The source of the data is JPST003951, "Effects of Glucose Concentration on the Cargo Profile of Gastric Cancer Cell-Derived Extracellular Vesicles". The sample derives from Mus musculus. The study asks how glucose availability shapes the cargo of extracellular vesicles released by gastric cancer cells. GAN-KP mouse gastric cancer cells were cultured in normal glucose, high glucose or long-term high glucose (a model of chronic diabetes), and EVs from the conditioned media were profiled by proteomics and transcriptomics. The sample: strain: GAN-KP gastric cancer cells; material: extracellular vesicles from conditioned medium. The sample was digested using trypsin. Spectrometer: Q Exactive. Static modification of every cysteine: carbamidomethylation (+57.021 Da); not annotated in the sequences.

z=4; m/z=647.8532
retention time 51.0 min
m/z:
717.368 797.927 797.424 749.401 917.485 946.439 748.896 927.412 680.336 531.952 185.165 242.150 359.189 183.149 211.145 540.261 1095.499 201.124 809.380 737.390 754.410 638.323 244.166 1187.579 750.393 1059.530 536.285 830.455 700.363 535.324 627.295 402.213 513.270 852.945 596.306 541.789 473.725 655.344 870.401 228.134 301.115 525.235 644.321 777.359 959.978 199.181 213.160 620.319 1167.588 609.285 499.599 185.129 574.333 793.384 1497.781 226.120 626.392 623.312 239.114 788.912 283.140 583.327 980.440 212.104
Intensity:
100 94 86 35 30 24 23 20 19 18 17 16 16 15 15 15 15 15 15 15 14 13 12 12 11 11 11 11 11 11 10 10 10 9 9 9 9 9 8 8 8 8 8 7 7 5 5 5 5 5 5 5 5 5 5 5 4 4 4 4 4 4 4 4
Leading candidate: VLGNEVAALQPPLVQLHEGSPYTR
Match probability: 0.99
Alternatives: none
Modifications: none | Chemical formula: C116H186N32O35 | Monoisotopic mass: 2587.3758 Da | Precursor error: +3.0 ppm | Intensity explained: 53% | Cleavages seen: 14 of 23 | Measured neutral mass: 2587.384 Da | Order taken from the database: G3-E5, V6-A8, L9-Q10, L13-V14, P21-R24
Annotation: a2 at 185.165; b2 at 213.160; int. VAA at 242.150; int. GNE at 301.115; y8^2 at 473.725; y13^3 at 499.599; b5 at 513.270; y14^3 at 531.952; int. PPLVQ at 535.324; y4 at 536.285; y5 at 623.312; y6 at 680.336; y12^2 at 700.363; b8-NH3 at 737.390; y13^2 at 748.896; y13^2 iso1 at 749.401; b8 at 754.410; y14-NH3^2 at 788.912; y14^2 at 797.424; y14^2 iso1 at 797.927; y7 at 809.380; y23^3 at 830.455; y15-NH3^2 at 852.945; y8 at 946.439; y9 at 1059.530; y10 at 1187.579